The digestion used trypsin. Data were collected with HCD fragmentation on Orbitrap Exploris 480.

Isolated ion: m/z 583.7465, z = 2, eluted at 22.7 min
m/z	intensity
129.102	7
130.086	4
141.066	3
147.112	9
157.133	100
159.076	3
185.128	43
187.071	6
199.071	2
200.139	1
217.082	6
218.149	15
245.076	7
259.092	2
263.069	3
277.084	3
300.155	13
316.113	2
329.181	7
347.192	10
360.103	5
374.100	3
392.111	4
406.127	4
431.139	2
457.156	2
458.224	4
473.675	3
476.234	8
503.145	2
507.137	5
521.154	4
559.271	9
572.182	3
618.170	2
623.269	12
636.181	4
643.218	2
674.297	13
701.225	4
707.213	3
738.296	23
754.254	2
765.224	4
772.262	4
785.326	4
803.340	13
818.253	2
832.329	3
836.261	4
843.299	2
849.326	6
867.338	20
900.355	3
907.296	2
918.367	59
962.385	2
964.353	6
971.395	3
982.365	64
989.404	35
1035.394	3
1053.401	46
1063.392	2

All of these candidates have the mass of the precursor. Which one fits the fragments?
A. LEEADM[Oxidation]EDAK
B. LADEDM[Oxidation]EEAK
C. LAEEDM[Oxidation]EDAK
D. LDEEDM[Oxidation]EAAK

Answer: B, LADEDM[Oxidation]EEAK.

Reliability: firm, 99%
Identified fragments:
mz,ion
129.102,y1-H2O
130.086,y1-NH3
147.112,y1
157.133,a2
159.076,internal AD-CO
185.128,b2
187.071,internal AD
200.139,y2-H2O
217.082,internal DE-CO
218.149,y2
245.076,internal DE
259.092,internal EE
263.069,internal DM[Oxidation]
277.084,internal M[Oxidation]E
300.155,b3
316.113,internal ADE
329.181,y3-H2O
347.192,y3
360.103,internal DED
374.100,internal EDM[Oxidation]-H2O
392.111,internal EDM[Oxidation]
406.127,internal M[Oxidation]EE
431.139,internal ADED
458.224,y4-H2O
476.234,y4
507.137,internal DEDM[Oxidation]
521.154,internal EDM[Oxidation]E
559.271,y5-CH4SO
623.269,y5
674.297,y6-CH4SO
738.296,y6
803.340,y7-CH4SO
849.326,y7-H2O
867.338,y7
918.367,y8-CH4SO
964.353,y8-H2O
982.365,y8
989.404,y9-CH4SO
1035.394,y9-H2O
1053.401,y9